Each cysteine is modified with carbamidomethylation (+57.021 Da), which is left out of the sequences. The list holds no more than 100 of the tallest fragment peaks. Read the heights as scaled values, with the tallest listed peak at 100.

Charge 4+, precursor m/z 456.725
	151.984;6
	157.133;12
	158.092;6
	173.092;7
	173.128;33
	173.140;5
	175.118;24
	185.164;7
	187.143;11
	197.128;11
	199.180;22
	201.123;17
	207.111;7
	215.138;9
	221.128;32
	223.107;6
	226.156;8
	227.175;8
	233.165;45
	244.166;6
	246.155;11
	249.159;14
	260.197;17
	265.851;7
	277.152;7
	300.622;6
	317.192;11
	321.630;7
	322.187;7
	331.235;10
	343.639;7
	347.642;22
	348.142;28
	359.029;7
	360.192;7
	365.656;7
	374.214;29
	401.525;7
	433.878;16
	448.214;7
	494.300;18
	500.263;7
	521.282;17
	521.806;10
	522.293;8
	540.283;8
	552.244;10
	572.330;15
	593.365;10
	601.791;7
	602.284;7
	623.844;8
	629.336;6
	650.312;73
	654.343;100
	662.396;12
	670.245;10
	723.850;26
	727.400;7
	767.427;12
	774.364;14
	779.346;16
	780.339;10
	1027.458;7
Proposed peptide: YLTFPHRSEGDFGAAR
Match probability: 99%
Elemental formula: C82H118N24O24 | Explained intensity: 29% | Backbone bonds with an ion: 9 of 15 | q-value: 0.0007 | Measured neutral mass: 1822.871 Da
Identified fragments: y(12)++ = 650.312, y(4) = 374.214, y(13)++ = 723.850, y(1) = 175.118, y(5) = 521.282, y(12)+++ = 433.878, a(2) = 249.159, y(14)++ = 774.364, y(2) = 246.155, y(3) = 317.192, y(11)++ = 601.791, b(3)-H2O = 360.192, y(11)+++ = 401.525, b(2) = 277.152, y(1)-NH3 = 158.092

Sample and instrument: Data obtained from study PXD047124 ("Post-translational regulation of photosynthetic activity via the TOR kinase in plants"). The sample was obtained from Nicotiana benthamiana. Sample details: material: leaf. enzyme=trypsin. The peptide ions were fragmented by HCD; the mass spectrometer was Q Exactive.